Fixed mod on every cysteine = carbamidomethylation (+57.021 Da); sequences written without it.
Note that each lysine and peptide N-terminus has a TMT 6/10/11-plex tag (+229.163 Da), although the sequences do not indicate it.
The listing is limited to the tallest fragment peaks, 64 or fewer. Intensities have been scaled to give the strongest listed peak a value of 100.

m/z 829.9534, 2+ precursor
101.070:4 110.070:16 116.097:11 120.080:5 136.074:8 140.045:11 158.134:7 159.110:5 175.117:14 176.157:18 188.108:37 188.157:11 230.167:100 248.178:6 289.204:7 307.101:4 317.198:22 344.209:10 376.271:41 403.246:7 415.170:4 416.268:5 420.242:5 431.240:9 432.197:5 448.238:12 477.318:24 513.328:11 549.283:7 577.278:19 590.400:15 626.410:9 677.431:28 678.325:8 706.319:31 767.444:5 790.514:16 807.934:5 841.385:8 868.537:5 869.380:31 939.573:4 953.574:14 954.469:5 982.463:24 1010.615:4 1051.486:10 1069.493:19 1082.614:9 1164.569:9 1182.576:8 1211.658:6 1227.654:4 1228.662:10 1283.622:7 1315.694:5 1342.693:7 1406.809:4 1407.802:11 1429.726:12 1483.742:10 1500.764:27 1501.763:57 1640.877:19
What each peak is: 376.271 -> y1+, 477.318 -> y2+, 590.400 -> y3+, 677.431 -> y4+, 790.514 -> y5+, 953.574 -> y6+, 1082.614 -> y7+, 1211.658 -> y8+, 1342.693 -> y9+, 317.198 -> b1+, 448.238 -> b2+, 577.278 -> b3+, 706.319 -> b4+, 869.380 -> b5+, 982.463 -> b6+, 1069.493 -> b7+, 1182.576 -> b8+, 1283.622 -> b9+, 1051.486 -> b7-H2O+, 1164.569 -> b8-H2O+, 289.204 -> a1+, 420.242 -> a2+, 549.283 -> a3+, 678.325 -> a4+, 841.385 -> a5+, 954.469 -> a6+, 136.074 -> imm Y, 230.167 -> tag ion
Peptide candidates:
1. SMEEYLSLTK [almost certain, 99%]
Mods: only the fixed ones
Molecular formula: C68[13C]8H125N13[15N]2O23S
Theoretical neutral mass: 1657.9003 Da
Error: -4.8 ppm
Backbone bonds with an ion: 9 of 9
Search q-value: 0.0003
Protein match: Intraflagellar transport protein 56 (NEMVEDRAFT_v1g138962, A7SZB0)
Residues: 78-87
Protein's organism: Nematostella vectensis
Order taken from the database: none

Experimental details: The sample analysed here came from Nematostella vectensis. Experimental condition: material: decellularized mesoglea (extracellular matrix). Proteins were digested with trypsin. These spectra were measured on Q Exactive.